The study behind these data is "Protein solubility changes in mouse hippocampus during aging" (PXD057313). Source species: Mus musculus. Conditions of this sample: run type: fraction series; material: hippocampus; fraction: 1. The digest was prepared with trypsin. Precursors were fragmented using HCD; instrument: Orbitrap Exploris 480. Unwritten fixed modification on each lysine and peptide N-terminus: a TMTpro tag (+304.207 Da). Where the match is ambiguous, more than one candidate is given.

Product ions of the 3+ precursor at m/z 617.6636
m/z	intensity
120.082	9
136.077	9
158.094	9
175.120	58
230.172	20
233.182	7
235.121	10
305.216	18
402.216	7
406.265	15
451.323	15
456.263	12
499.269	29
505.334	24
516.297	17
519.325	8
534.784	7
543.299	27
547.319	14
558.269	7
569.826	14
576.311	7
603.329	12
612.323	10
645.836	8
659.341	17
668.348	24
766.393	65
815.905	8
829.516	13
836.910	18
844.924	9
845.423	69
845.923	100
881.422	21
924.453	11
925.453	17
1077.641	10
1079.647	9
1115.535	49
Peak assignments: y1 +R at 175.120 | y4 +PPF at 516.297 | y5 +S at 603.329 | y6 +Y at 766.393 | y7 +D at 881.422 | y9 +PH at 1115.535 | y9^2 at 558.269 | b6^2 at 543.299 | b8^2 +YS at 668.348 | y1-NH3 at 158.094 | y3-NH3 at 402.216 | y4-NH3 at 499.269 | b6-NH3^2 at 534.784 | b8-H2O^2 at 659.341 | int. PH at 235.121 | immonium F at 120.082 | immonium Y at 136.077 | intact tag at 305.216
Ranked matches:
  FQRPHDYSPPFR: 0.99
PTMs: only the fixed ones
Matched intensity: 49%
Bonds covered: 6 of 11
Observed mass: 1849.969 Da
Order not fixed by the main ion series: F1-R3, P4-H5, P9-F11